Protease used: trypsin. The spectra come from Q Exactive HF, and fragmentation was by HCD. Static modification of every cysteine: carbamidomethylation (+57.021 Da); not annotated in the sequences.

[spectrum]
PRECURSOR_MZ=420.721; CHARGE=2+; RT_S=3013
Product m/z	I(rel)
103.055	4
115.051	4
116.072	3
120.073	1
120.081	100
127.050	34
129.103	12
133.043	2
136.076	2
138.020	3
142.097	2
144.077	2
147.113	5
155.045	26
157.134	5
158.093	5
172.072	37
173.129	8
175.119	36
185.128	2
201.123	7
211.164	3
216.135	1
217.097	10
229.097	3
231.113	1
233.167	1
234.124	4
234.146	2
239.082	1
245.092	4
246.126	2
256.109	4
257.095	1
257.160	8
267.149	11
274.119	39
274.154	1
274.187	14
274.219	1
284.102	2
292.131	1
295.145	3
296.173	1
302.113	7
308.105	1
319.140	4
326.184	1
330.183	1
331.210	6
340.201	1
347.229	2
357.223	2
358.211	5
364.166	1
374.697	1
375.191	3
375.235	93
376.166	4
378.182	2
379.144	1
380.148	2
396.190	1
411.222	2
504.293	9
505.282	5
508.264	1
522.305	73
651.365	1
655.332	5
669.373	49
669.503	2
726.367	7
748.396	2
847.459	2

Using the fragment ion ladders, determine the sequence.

In neutral form, the 2+ precursor at m/z 420.721 has a mass of 839.427 Da.

y ladder from the C-terminus, baseline water + proton = 19.018:
y1 175.119: +156.101 = R
y2 274.187: +99.068 = V
y3 375.235: +101.048 = T
y4 522.305: +147.070 = F
y5 669.373: +147.068 = F
Subtract the last y ion from the whole peptide (MH+): 171.06 = perhaps G + N (order unknown)

b series, N-terminal end first, starting from the mass of a proton (1.007):
b2 172.072: +171.065 = perhaps G + N (order unknown)
b3 319.140: +147.068 = F

Combined: [gap 171.065]FFTVR. These steps give only the mass of each gap.

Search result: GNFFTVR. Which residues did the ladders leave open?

171.065: GN, 171.064 by calculation
Its calculated mass is 839.429 Da, and the precursor gives 839.427.

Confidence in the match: 99%
Peak annotations:
Imm-F 120.081
a2 144.077
b2-NH3 155.045
y1-NH3 158.093
b2 172.072
internal TV-CO 173.129
y1 175.119
internal TV 201.123
y2-NH3 257.160
internal FF-CO 267.149
y2 274.187
internal FF 295.145
b3-NH3 302.113
b3 319.140
y5-H2O++ 326.184
y3-H2O 357.223
y3-NH3 358.211
y3 375.235
internal FFT-H2O 378.182
internal FFT 396.190
y4-H2O 504.293
y4-NH3 505.282
y4 522.305
y5-H2O 651.365
y5 669.373